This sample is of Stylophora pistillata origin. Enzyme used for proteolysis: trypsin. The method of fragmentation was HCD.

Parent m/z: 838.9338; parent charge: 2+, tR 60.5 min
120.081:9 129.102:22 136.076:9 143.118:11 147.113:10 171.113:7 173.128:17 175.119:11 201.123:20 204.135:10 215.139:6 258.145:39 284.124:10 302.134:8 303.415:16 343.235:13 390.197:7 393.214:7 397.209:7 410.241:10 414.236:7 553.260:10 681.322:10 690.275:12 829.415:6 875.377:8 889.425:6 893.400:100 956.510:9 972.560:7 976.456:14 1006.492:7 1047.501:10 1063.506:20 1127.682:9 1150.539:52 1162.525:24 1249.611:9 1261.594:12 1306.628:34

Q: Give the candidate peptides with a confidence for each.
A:
- SLGIGVSGIPDQYADGK [0.90]

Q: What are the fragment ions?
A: {"y(8)+": 893.400, "y(11)+": 1150.539, "b(3)+": 258.145, "y(13)+": 1306.628, "y(1)-H2O+": 129.102, "b(2)+": 201.123, "y(10)+": 1063.506, "a(2)+": 173.128, "internal PDQYAD": 690.275, "internal LG-CO": 143.118, "b(5)-H2O+": 410.241, "y(6)+": 681.322, "y(1)+": 147.113, "y(5)+": 553.260, "y(2)+": 204.135, "immonium Y": 136.076, "y(12)+": 1249.611, "y(3)-NH3+": 302.134, "y(9)+": 1006.492, "y(4)+": 390.197, "internal LG": 171.113}

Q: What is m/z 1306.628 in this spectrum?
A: m/z 1306.628 is y(13)+: the last 13 residues (GVSGIPDQYADGK), charge 1+.

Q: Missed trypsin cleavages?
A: No site was missed.

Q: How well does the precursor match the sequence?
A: The mass error is +6.8 ppm, as the calculated m/z is 838.9281.

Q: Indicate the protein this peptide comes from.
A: Glycine N-methyltransferase (Gnmt, A0A2B4RQG9), residues 10 to 26.